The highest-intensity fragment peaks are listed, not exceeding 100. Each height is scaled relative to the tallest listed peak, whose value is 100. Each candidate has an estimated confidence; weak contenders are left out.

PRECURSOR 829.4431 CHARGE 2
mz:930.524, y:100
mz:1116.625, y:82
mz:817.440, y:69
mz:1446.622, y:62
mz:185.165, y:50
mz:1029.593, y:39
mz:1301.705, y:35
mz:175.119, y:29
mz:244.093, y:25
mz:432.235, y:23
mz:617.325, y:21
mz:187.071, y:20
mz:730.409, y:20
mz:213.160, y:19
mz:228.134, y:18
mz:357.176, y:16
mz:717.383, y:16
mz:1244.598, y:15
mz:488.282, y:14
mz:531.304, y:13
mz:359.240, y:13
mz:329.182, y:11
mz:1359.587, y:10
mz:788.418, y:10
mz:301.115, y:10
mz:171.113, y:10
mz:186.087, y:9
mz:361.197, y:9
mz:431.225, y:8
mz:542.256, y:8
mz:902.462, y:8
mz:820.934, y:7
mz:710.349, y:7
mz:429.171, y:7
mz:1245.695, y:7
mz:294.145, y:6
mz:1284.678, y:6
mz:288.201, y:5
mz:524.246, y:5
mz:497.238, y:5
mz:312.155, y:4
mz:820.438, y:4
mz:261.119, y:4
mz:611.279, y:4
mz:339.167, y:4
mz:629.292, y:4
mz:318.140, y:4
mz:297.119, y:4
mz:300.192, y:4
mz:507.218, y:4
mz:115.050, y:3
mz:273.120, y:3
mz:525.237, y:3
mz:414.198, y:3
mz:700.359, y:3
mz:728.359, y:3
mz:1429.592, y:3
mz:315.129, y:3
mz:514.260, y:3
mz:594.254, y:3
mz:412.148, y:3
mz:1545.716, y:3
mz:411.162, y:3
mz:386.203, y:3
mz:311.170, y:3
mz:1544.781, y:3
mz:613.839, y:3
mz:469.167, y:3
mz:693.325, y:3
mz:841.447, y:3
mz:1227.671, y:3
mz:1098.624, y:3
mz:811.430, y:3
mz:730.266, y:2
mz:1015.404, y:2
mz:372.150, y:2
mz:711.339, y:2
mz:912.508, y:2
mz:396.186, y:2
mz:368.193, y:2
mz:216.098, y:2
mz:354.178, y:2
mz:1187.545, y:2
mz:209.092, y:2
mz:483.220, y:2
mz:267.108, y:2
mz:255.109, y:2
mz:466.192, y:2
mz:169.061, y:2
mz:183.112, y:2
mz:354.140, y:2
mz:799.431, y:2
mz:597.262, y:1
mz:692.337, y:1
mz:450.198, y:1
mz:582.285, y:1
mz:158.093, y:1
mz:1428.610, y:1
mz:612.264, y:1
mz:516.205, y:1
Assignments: int(GG) 115.050, y1-NH3 158.093, int(GE-H2O) 169.061, b2 171.113, y1 175.119, int(VL-CO) 185.165, int(GQ) 186.087, int(GE) 187.071, int(VL) 213.160, int(QS) 216.098, b3 228.134, int(GGE) 244.093, int(GQS-H2O) 255.109, int(GQS) 273.120, y2 288.201, int(EGQ-H2O) 297.119, int(SVL) 300.192, int(GGEG) 301.115, int(EGQ) 315.129, a4 329.182, b4-H2O 339.167, b4 357.176, y3 359.240, int(GEGQ) 372.150, a5 386.203, b5-H2O 396.186, b5 414.198, y4 488.282, a6 514.260, b6-H2O 524.246, b6 542.256, b7-H2O 611.279, b7-NH3 612.264, y11-H2O++ 613.839, y5 617.325, b7 629.292, a8 700.359, b8-H2O 710.349, b8 728.359, y6 730.409, y7-H2O 799.431, y7 817.440, precursor-H2O++ 820.438, precursor-NH3++ 820.934, b9 841.447, y8-H2O 912.508, y8 930.524, y9 1029.593, y10-H2O 1098.624, y10 1116.625, y12-NH3 1284.678, y12 1301.705, y15 1544.781
Candidates, best first:
* LGGEGQSVLSLEEALR [firm]
Precursor mass error: +2.0 ppm
From protein: Threonine--tRNA ligase (thrS, B8GZS7)
Position in protein: 617-632
Taxon: Caulobacter vibrioides
Neutral mass: 1656.872 Da

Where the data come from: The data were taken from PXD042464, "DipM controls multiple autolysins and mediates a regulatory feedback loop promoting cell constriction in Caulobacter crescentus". organism=Caulobacter vibrioides. The sample: strain: NA1000 derivative; material: cells; extract: anti-FLAG co-immunoprecipitation after formaldehyde crosslinking. Digest: trypsin. The fragmentation method was HCD, and the measurements were made on Q Exactive Plus.